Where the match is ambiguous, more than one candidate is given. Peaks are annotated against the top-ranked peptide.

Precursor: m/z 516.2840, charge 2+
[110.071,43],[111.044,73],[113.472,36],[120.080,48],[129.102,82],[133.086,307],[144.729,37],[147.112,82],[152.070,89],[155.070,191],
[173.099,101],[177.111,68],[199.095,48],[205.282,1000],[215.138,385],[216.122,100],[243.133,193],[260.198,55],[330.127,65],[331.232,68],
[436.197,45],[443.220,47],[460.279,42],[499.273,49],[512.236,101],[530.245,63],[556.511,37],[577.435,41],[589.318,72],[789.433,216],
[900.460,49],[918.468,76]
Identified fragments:
- y(1)+ +K, 147.112
- y(2)+ +I, 260.198
- y(3)+ +A, 331.232
- y(4)+ +E, 460.279
- y(5)+ +E, 589.318
- y(7)+ +SI, 789.433
- y(8)+ +E, 918.468
- b(2)+ +IE, 243.133
- y(1)-H2O+, 129.102
- y(8)-H2O+, 900.460
- a(2)+, 215.138
- int EEA, 330.127
Possible sequences:
1. IESIEEAIK	99%
Mods: none | Elemental formula: C45H78N10O17 | Explained intensity: 35% | Bond coverage: 7 of 8 | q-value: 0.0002 | Protein: Pyruvate/ketoisovalerate oxidoreductases common subunit gamma (porG, Q51799) | Protein positions: 150-158 | Species: Pyrococcus furiosus

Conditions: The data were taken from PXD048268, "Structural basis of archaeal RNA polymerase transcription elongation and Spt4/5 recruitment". Taxonomy: Pyrococcus furiosus. Recorded for this sample: strain: HisOnly; material: His-tag affinity eluate from cell lysate; genotype: plasmid expressing 6xHis-tag only; treatment: pulldown bait: His-tag only (control); time: 12 hours growth; medium: half-strength SME with yeast extract, peptone, pyruvate; setting: 95 °C, anaerobic. The proteins had been digested by trypsin. Instrument used: Q Exactive HF.